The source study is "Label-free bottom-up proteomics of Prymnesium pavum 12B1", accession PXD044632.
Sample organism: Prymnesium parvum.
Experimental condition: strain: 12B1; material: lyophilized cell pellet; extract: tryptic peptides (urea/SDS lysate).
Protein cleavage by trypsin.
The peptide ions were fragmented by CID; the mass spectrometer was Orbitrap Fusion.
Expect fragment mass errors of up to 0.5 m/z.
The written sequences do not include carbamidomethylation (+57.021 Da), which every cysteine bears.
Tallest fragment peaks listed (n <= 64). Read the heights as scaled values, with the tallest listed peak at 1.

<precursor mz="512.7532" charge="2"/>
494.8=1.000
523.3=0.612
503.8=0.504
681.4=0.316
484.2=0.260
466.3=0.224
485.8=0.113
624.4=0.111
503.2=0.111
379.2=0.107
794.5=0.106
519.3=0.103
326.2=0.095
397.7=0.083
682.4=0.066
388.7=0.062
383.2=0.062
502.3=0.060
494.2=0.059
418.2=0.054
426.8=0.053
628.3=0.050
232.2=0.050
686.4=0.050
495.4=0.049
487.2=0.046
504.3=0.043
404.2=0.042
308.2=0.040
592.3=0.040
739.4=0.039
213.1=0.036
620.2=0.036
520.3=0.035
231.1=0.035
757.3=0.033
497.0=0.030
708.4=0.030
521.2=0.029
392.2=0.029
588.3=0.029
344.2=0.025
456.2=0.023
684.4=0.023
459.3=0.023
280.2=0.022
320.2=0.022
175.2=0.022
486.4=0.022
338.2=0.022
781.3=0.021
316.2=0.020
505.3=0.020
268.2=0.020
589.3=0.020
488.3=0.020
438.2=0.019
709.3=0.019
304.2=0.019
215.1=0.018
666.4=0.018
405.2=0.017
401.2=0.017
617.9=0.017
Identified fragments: 175.2 = y1, 213.1 = b2-H2O, 231.1 = b2, 232.2 = y2, 316.2 = a3, 326.2 = b3-H2O, 344.2 = b3, 379.2 = y3, 383.2 = b4-H2O, 397.7 = y8(2+), 401.2 = b4, 466.3 = y4, 484.2 = b5-H2O, 502.3 = b5, 503.8 = p-H2O(2+), 523.3 = y5, 624.4 = y6, 628.3 = b7-H2O, 681.4 = y7, 682.4 = y7 13C, 794.5 = y8
Suggested sequence: ETLGTGSFGR (0.99)
PTMs: none | Elemental formula: C43H69N13O16 | Calculated mass: 1023.4985 Da | Precursor mass error: -6.5 ppm | Matched intensity: 53% | Protein match: cAMP-dependent protein kinase (AB1Y20_013958, A0AB34IF42) | Observed mass: 1023.492 Da